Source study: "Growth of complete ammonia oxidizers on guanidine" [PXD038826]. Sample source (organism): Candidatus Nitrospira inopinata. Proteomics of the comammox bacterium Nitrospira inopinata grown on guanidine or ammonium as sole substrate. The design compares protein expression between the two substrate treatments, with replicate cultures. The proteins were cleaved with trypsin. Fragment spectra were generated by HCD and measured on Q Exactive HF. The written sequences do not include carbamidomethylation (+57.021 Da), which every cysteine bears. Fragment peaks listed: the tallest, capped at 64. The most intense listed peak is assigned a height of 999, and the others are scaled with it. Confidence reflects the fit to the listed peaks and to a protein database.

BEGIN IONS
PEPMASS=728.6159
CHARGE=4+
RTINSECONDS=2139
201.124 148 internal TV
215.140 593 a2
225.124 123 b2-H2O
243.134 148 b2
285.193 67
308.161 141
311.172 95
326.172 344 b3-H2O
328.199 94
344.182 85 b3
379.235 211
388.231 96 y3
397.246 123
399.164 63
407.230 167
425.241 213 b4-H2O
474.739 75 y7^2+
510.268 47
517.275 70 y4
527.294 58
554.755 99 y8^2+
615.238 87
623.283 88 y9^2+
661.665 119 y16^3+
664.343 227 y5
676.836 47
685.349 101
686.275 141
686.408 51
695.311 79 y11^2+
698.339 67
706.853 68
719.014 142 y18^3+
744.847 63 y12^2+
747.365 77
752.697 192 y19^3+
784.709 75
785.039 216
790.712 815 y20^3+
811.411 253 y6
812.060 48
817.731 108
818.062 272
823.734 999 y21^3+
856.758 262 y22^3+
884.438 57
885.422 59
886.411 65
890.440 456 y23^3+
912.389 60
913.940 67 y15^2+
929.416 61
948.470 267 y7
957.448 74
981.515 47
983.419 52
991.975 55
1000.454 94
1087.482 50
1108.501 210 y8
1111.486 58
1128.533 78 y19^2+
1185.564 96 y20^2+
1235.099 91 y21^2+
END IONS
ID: ELTVVNTGDRPIQVGSHCHFFEVNR
Reliability: confident, 99%
Mods: only the fixed ones | Formula: C126H195N39O39S | Protein: Urease subunit beta (ureB, A0A0S4KYM1) | Protein positions: 53-77 | Organism: Candidatus Nitrospira | Neutral mass: 2910.434 Da | Residues whose order the peaks leave open: E1-L2, G8-D9, P11-Q13, G15-S16, V23-R25